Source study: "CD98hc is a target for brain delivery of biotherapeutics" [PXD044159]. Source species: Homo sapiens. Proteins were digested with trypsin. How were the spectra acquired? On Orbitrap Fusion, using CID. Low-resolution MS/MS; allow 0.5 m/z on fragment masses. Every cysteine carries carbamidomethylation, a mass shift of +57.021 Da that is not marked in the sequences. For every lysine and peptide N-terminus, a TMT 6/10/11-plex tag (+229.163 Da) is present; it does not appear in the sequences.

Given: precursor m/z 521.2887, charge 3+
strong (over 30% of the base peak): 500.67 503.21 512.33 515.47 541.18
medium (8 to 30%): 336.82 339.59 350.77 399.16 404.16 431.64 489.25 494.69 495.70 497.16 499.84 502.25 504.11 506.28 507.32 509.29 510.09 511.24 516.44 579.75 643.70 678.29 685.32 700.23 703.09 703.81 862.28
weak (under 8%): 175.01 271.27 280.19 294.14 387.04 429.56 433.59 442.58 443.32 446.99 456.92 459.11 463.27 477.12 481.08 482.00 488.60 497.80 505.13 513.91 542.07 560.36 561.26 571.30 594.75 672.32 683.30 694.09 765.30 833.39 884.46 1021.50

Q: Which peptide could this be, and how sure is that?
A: RGGSLPSHHQTR (confidence 99%)

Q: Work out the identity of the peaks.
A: 175.01 [y1], 404.16 [y3], 541.18 [y4], 271.27 [y4++], 678.29 [y5], 339.59 [y5++], 765.30 [y6], 862.28 [y7], 431.64 [y7++], 560.36 [y10++], 443.32 [b2], 294.14 [b4++], 700.23 [b5], 350.77 [b5++], 399.16 [b6++], 884.46 [b7], 1021.50 [b8], 511.24 [b8++], 643.70 [b10++], 683.30 [b5-NH3], 502.25 [b8-H2O++], 685.32 [b11-H2O++], 579.75 [b9++ or y11-H2O++], 515.47 [prec-H2O+++], 542.07 [y4 isotope]

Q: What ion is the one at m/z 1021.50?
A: mz=1021.50; ion=b8; description=the first 8 residues (RGGSLPSH), charge 1+

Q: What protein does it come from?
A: Basement membrane-specific heparan sulfate proteoglycan core protein (HSPG2, P98160), residues 2763 to 2774.

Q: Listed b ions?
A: b2, b4, b5, b6, b7, b8 and b10.

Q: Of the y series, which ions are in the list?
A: y1, y3, y4, y5, y6, y7 and y10.